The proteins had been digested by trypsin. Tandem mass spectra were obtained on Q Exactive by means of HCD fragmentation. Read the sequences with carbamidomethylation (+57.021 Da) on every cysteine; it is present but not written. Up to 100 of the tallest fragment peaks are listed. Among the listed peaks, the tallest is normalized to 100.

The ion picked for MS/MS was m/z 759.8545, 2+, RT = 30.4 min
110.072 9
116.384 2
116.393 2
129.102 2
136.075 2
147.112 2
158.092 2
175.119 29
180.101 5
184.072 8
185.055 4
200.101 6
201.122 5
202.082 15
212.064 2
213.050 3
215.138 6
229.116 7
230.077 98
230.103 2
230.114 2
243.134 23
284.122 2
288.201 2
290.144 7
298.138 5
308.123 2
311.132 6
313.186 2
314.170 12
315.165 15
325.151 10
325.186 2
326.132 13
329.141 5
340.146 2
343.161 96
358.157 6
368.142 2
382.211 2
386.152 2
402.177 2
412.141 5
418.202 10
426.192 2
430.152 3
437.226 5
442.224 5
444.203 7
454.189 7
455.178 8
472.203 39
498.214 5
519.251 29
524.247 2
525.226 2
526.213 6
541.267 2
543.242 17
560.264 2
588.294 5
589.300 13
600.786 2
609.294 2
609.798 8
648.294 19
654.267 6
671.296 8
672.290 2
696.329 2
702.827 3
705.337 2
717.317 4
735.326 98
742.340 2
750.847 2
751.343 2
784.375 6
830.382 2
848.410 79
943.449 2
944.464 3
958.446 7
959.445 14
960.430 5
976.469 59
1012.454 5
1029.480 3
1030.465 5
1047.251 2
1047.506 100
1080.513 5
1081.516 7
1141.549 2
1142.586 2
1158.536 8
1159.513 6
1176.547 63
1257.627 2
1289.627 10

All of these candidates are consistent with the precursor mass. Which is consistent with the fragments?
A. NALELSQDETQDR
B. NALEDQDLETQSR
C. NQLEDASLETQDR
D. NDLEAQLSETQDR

D
Matched b and y ions per candidate: 6 for A, 6 for B, 8 for C and 18 for D.

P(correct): 99%
Ions assigned:
y9: 1047.51
y6: 735.33
b2: 230.08
b3: 343.16
y7: 848.41
y10: 1176.55
y8: 976.47
b4: 472.20
y1: 175.12
y4: 519.25
internal LE: 243.13
y5: 648.29
b5: 543.24
a2: 202.08
a3: 315.17
y8-NH3: 959.45
b3-NH3: 326.13
internal LEA: 314.17
y11: 1289.63
y3: 418.20
b3-H2O: 325.15
y10-H2O: 1158.54
b4-NH3: 455.18
b6: 671.30
y2: 290.14
internal DL: 229.12
b4-H2O: 454.19
y10-NH3: 1159.51
internal DLE: 358.16
b6-NH3: 654.27
internal LE-CO: 215.14
b7: 784.38
b5-NH3: 526.21
internal AQ: 200.10
internal LS: 201.12
y6-H2O: 717.32
b2-NH3: 213.05
y12(2+): 702.83
b5-H2O: 525.23
internal TQ: 230.11
precursor-NH3(2+): 751.34
b2-H2O: 212.06
internal AQL: 313.19
precursor-H2O(2+): 750.85
y1-NH3: 158.09